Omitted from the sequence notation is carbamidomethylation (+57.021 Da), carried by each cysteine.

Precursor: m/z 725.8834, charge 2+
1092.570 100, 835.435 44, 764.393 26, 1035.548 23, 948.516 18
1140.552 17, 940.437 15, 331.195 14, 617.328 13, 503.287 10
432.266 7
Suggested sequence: TSGIGSLAFNAGDIK (99%)
Modifications: none
Monoisotopic mass: 1449.7464 Da
Error: +4.1 ppm
Bond coverage: 7 of 14
Peak identities: 503.287 -> y(5), 617.328 -> y(6), 764.393 -> y(7), 835.435 -> y(8), 948.516 -> y(9), 1035.548 -> y(10), 1092.570 -> y(11)

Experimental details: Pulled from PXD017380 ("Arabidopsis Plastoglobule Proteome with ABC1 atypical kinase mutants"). The sample was sourced from Arabidopsis thaliana. Sample conditions: strain: Col-0; time: 2.5 weeks growth; medium: soil, 16 hour photoperiod. The sample was digested using trypsin. For these measurements the instrument was Q Exactive.